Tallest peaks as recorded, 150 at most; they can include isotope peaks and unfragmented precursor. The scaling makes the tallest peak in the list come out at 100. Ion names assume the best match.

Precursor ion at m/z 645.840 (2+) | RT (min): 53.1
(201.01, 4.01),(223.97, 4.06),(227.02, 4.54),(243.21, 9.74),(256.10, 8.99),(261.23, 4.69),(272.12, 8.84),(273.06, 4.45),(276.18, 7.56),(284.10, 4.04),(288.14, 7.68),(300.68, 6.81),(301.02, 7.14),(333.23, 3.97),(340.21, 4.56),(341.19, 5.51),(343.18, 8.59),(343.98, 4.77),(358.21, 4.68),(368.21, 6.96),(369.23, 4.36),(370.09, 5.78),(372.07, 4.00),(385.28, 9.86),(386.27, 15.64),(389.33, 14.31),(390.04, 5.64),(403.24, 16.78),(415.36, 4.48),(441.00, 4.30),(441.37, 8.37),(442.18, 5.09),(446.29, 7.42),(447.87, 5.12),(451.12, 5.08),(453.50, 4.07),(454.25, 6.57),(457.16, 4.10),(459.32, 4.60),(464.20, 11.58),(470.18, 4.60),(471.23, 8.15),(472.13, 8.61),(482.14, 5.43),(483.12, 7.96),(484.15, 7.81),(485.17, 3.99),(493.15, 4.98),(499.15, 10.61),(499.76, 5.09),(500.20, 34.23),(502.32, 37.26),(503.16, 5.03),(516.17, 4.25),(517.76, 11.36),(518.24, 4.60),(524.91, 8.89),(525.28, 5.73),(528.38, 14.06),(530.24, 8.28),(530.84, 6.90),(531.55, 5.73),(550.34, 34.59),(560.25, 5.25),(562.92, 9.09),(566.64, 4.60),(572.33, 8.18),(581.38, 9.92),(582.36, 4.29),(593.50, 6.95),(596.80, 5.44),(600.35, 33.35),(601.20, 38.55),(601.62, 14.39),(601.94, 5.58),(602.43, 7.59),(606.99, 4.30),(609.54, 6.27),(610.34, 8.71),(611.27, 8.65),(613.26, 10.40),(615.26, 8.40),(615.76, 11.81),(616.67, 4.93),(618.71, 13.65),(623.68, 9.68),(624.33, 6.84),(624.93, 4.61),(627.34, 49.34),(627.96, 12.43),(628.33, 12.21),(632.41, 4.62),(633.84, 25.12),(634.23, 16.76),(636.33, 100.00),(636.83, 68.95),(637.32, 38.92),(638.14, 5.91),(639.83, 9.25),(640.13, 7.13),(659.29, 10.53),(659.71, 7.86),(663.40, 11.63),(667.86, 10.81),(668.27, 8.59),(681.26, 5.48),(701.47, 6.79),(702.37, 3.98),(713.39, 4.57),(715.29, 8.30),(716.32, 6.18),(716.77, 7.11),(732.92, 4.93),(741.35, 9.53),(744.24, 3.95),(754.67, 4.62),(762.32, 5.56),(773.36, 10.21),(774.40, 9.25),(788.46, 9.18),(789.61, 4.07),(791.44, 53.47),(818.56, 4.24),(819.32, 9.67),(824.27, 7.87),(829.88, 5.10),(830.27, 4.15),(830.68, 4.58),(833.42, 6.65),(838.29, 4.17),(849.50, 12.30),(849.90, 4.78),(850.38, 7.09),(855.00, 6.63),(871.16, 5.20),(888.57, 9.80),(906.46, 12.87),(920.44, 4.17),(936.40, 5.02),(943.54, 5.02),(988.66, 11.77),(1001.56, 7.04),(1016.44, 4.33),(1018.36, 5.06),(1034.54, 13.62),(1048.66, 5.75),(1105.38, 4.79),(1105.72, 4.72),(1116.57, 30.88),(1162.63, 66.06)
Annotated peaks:
272.12: y2-H2O
368.21: b4-NH3
385.28: b4
403.24: y3
500.20: b5
517.76: y8²⁺
550.34: y4
610.34: b6-H2O
636.83: prec-H2O²⁺
663.40: y5
741.35: b7
791.44: y6
906.46: y7
1001.56: b9
1034.54: y8
1116.57: b10
1162.63: y10
Possible peptides:
1. KGAQDQLFLDR 0.99
Modified residues: none
Chemical formula: C56H91N17O18
Theoretical neutral mass: 1289.6728 Da
Matched intensity: 25%
Cleavages seen: 9 of 10
Protein: Phospholipid scramblase (AB1Y20_012035, A0AB34IMB8)
Protein positions: 32-42
Measured neutral mass: 1289.665 Da
Order not shown by the fragments: G2-A3

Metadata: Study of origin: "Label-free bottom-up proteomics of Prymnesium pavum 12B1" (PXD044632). The specimen is from Prymnesium parvum. Experimental condition: strain: 12B1; material: lyophilized cell pellet; extract: tryptic peptides (urea/SDS lysate). The proteins were cleaved with trypsin. Mass spectrometer Orbitrap Fusion, fragmentation CID. The fragment scans are low resolution (about ±0.5 m/z).